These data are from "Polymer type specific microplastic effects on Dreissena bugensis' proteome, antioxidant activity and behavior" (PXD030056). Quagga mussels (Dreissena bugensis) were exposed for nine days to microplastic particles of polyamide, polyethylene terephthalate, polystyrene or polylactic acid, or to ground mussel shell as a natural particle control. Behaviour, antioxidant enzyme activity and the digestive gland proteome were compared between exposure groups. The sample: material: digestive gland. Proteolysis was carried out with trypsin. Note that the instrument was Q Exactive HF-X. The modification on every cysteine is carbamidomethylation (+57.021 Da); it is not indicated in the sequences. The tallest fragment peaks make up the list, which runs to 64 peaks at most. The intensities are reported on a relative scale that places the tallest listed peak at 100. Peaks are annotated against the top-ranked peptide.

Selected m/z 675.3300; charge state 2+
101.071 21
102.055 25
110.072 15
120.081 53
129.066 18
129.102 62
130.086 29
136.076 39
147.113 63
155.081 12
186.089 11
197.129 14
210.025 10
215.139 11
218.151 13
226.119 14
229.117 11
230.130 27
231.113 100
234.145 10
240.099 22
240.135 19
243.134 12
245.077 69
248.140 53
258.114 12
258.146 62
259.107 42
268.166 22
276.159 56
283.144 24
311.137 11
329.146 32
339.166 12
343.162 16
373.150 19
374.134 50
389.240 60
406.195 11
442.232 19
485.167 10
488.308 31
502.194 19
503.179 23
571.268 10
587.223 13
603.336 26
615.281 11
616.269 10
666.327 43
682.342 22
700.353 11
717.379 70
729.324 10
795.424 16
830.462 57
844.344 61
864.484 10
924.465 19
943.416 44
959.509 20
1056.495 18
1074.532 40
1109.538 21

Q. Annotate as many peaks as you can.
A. [(101.07, "a1"), (102.06, "immonium E"), (120.08, "immonium F"), (129.10, "y1-18"), (130.09, "y1-17"), (147.11, "y1"), (215.14, "int EL-28"), (243.13, "int EL"), (245.08, "int DE"), (248.14, "a2"), (258.15, "y2-18"), (259.11, "b2-17"), (276.16, "y2"), (329.15, "int NDV"), (343.16, "int LND"), (373.15, "b3-18"), (374.13, "b3-17"), (389.24, "y3"), (442.23, "int LNDV"), (488.31, "y4"), (502.19, "b4-18"), (503.18, "b4-17"), (603.34, "y5"), (615.28, "b5-18"), (666.33, "precursor-18(2+)"), (700.35, "y6-17"), (717.38, "y6"), (729.32, "b6-18"), (830.46, "y7"), (844.34, "b7-18"), (943.42, "b8-18"), (959.51, "y8"), (1056.50, "b9-18"), (1074.53, "y9")]

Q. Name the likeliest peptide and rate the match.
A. QFDELNDVIEK (firm)